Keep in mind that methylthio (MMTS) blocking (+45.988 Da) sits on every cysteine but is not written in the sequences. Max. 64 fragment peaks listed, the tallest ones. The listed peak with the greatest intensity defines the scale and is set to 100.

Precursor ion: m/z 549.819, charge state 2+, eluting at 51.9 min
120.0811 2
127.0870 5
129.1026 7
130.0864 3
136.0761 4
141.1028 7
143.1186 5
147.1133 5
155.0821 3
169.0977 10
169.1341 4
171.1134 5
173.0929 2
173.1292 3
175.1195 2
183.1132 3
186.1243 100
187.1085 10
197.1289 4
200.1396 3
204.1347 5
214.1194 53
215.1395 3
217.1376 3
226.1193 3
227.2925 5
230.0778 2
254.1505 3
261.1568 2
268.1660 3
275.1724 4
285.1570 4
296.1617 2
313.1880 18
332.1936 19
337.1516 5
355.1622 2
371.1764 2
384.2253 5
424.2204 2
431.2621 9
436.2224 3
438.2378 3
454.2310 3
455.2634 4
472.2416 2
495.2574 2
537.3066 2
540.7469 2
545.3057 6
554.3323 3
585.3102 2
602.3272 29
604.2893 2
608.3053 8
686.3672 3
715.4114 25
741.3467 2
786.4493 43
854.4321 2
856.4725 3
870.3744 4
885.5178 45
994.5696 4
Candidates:
#1 NVVALGNVGAGK (confident, 99%)
Mods: none
Elemental formula: C47H83N15O15
Calculated mass: 1097.6193 Da
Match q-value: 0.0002
Order not fixed by the main ion series: N1-V2
Fragment assignments: 129.1026 is y1-H2O, 130.0864 is y1-NH3, 143.1186 is int. VA-CO, 147.1133 is y1, 171.1134 is int. VA, 186.1243 is a2, 187.1085 is y2-NH3, 204.1347 is y2, 214.1194 is b2, 275.1724 is y3, 285.1570 is int. LGN, 296.1617 is b3-NH3, 313.1880 is b3, 332.1936 is y4, 384.2253 is b4, 431.2621 is y5, 537.3066 is b6-NH3, 545.3057 is y6, 554.3323 is b6, 602.3272 is y7, 715.4114 is y8, 786.4493 is y9, 885.5178 is y10

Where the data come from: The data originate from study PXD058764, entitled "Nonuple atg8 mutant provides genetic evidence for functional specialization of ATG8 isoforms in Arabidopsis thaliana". The specimen is from Arabidopsis thaliana. The sample: strain: Col-0; material: seedlings, 7-day-old; extract: streptavidin pull-down of biotinylated proteins, on-bead trypsin digest. The digest was prepared with trypsin. Fragmentation by HCD; spectra measured on Orbitrap Exploris 480.